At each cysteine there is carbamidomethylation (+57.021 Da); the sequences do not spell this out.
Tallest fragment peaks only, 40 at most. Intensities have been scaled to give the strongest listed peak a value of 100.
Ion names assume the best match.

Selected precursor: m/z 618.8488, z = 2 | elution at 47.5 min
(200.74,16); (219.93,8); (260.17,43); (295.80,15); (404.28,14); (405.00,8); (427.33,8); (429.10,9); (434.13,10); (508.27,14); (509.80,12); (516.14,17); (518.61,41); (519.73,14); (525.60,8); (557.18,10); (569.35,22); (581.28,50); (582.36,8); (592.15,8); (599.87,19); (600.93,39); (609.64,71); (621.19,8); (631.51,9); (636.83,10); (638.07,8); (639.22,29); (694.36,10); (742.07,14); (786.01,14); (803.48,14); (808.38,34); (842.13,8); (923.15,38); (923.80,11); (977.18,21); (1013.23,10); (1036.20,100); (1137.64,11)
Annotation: 260.17 y(2); 434.13 y(4); 581.28 y(5); 694.36 y(6); 808.38 y(7); 405.00 y(7)^2; 923.15 y(8); 1036.20 y(9); 518.61 y(9)^2; 1137.64 y(10); 569.35 y(10)^2; 429.10 b(4); 803.48 b(7); 639.22 b(6)-17; 609.64 parent-18^2; 582.36 y(5) iso1
Best match: VTLDNLFSSLK, probability 0.99
Molecular formula: C56H93N13O18
Monoisotopic mass: 1235.6762 Da
Mass error: +5.6 ppm
Share of listed intensity explained: 61%
Bonds covered: 8 of 10
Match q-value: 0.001
From protein: Translation initiation factor IF-2 (infB, A0A2T5IKA0)
Position in protein: 602-612
Taxon: Trichococcus patagoniensis
Stretches of unproven order: L10-K11

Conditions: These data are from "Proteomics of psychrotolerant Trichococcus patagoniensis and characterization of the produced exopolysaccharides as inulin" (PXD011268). Biological source: Trichococcus patagoniensis. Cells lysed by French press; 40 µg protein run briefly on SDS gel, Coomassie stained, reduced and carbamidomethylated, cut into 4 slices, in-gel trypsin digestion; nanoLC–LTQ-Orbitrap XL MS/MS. Recorded for this sample: strain: DSM 18806T; material: cells; treatment: growth at 0 °C; extract: French press lysate, in-gel tryptic digest; fraction: gel slice a. Cleaved with trypsin. Fragment ions were generated by CID. Fragment masses are of low resolution, good to about 0.5 m/z.